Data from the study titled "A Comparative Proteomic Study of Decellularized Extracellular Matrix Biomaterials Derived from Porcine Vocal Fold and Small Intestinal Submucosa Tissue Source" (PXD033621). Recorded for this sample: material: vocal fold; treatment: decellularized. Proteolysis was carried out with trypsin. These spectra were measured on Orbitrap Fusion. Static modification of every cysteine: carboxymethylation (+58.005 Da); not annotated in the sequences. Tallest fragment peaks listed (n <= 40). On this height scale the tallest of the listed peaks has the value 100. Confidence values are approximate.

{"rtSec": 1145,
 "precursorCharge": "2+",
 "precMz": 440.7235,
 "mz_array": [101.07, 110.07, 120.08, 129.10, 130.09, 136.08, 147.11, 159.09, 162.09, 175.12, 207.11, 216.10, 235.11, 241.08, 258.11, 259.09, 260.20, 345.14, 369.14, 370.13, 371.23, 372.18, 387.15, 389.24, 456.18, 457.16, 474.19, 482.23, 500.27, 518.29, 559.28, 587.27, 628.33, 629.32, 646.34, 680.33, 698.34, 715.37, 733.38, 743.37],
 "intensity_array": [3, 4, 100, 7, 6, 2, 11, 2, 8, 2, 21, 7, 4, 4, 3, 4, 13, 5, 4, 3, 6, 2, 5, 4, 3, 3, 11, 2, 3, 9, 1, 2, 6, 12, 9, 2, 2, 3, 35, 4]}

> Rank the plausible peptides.
FSQEEIK
ID confidence: 98%

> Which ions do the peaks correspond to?
101.07: immonium Q | 120.08: immonium F | 129.10: y1-H2O | 130.09: y1-NH3 | 147.11: y1 | 207.11: a2 | 216.10: int. SQ | 235.11: b2 | 241.08: int. EE-H2O | 258.11: int. QE | 259.09: int. EE | 260.20: y2 | 345.14: int. SQE | 369.14: int. QEE-H2O | 371.23: y3-H2O | 372.18: int. EEI | 387.15: int. QEE | 389.24: y3 | 474.19: int. SQEE | 500.27: y4-H2O | 518.29: y4 | 628.33: y5-H2O | 629.32: y5-NH3 | 646.34: y5 | 715.37: y6-H2O | 733.38: y6

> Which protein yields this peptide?
Myosin light chain phosphorylatable fast skeletal muscle protein (Mylpf, Q19AA7), residues 131 to 137; it is shared, with other genes numbering 16.

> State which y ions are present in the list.
y1, y2, y3, y4, y5 and y6.

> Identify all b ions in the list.
b2.